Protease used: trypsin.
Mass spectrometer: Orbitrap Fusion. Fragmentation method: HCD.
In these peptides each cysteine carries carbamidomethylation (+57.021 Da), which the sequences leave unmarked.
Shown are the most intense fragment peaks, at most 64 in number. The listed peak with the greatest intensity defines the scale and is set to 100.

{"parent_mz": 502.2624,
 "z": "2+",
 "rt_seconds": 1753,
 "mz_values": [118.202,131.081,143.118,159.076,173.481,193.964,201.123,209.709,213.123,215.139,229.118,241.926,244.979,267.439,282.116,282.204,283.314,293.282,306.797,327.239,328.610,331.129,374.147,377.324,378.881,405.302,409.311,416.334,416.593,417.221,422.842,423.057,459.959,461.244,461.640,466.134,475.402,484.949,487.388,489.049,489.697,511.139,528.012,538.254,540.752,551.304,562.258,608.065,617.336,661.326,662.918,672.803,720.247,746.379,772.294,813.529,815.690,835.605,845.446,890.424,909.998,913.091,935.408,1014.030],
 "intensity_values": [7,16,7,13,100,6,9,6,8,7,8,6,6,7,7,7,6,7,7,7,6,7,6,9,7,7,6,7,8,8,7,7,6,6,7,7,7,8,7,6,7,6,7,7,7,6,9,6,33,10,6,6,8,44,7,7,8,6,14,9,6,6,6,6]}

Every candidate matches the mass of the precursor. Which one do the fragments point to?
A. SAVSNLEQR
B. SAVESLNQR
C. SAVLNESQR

Selected: B, SAVESLNQR.

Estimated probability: 0.99
Fragment ions:
131.081	a2
159.076	b2
417.221	y3
617.336	y5
746.379	y6
845.446	y7